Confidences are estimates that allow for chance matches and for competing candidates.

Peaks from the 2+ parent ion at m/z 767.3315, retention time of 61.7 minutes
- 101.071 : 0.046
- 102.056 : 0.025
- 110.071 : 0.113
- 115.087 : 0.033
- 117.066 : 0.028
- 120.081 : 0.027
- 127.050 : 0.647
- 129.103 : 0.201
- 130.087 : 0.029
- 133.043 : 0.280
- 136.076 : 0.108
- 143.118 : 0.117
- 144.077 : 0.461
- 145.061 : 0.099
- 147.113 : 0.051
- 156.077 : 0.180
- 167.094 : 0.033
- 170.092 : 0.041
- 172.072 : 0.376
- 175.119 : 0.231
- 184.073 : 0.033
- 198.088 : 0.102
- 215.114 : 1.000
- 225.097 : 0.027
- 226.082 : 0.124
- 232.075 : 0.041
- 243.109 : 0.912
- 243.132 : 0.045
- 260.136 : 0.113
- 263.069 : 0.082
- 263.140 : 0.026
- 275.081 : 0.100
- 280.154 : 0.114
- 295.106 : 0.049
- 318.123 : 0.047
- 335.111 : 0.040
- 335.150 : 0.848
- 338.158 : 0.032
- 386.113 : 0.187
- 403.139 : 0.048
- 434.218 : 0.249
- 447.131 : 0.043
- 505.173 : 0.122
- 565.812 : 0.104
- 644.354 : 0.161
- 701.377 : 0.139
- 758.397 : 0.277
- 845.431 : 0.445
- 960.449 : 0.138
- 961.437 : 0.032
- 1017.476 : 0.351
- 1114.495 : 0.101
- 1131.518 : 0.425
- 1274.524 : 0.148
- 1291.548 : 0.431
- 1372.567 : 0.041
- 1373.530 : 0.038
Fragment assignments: 175.119 [y(1) +R]; 335.150 [y(2) +C(+57.02)]; 434.218 [y(3) +V]; 644.354 [y(5) +PL]; 701.377 [y(6) +G]; 758.397 [y(7) +G]; 845.431 [y(8) +S]; 960.449 [y(9) +D]; 1017.476 [y(10) +G]; 1131.518 [y(11) +N]; 1291.548 [y(12) +C(+57.02)]; 172.072 [b(1) +(+57.02)-N]; 243.109 [b(2) +A]; 403.139 [b(3) +C(+57.02)]; 318.123 [y(2)-NH3]; 1114.495 [y(11)-NH3]; 1274.524 [y(12)-NH3]; 225.097 [b(2)-H2O]; 226.082 [b(2)-NH3]; 386.113 [b(3)-NH3]; 144.077 [a(1)]; 215.114 [a(2)]; 117.066 [int. SG-CO]; 127.050 [int. SG-H2O]; 145.061 [int. SG]; 232.075 [int. AC(+57.02)]; 275.081 [int. C(+57.02)N]; 447.131 [int. C(+57.02)NGD]; 133.043 [imm. C(cam)]
Peptide call: (+57.02)-NAC(+57.02)NGDSGGPLVC(+57.02)R (medium, 80%)
Neutral mass: 1532.648 Da

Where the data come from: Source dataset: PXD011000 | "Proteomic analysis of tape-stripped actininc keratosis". This sample is of Homo sapiens origin. Experimental condition: material: skin stratum corneum (tape strip); clinical group: normal skin. The protease here was trypsin. Spectra from Q Exactive, fragmentation method HCD.